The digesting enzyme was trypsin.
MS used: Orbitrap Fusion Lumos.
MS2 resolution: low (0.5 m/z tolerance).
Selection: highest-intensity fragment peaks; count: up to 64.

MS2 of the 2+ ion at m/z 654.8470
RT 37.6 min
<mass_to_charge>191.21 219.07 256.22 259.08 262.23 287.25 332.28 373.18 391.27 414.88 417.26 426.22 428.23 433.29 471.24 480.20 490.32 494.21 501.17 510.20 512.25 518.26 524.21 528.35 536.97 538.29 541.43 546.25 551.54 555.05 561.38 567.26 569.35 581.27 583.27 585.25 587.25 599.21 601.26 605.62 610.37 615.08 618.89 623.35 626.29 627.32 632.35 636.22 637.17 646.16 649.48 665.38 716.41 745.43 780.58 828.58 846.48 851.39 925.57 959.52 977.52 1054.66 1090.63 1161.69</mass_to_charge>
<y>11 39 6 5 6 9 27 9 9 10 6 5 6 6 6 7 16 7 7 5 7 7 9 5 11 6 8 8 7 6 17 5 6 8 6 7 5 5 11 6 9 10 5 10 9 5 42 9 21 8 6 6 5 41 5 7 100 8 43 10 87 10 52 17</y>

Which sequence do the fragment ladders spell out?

With m/z 654.8470 and charge 2+, the precursor has a neutral mass of 1307.679 Da.

y ions read from the C-terminal end; the starting point is water plus a proton (19.018):
y2 262.23: +243.21 = tentatively D + K/Q, or E + N, or G + W, or R + S, order unknown
y3 391.27: +129.04 = E
y4 490.32: +99.05 = V
y5 561.38: +71.06 = A
y6 632.35: +70.97 = A
y7 745.43: +113.08 = L/I
y8 846.48: +101.05 = T
y9 977.52: +131.04 = M
y10 1090.63: +113.11 = L/I
y11 1161.69: +71.06 = A
Difference between MH+ and the last y ion: 147.00 = F

b ladder as read from the N-terminus, with a proton (1.007) as the base:
b2 219.07: +218.06 = tentatively A + F, or A + M(+15.99), or M + S, order unknown
b3 332.28: +113.21 = L/I

From these steps alone: FALMTLAAVE{243.21}. Read L as L or I.

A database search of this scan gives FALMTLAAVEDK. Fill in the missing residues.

The gap of 243.21 is DK, calculated 243.122.
Calculated mass 1307.680 Da; observed 1307.679 Da.

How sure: 0.99
Matched peaks:
mz,ion
846.48,y_8
977.52,y_9
1090.63,y_10
632.35,y_6
745.43,y_7
219.07,b_2
332.28,b_3
561.38,y_5
1161.69,y_11
490.32,y_4
191.21,a_2
536.97,y_10-H2O 2+
959.52,y_9-H2O
414.88,y_8-H2O 2+
373.18,y_3-H2O or y_7 2+
391.27,y_3
546.25,b_5-H2O
828.58,y_8-H2O
262.23,y_2
649.48,a_6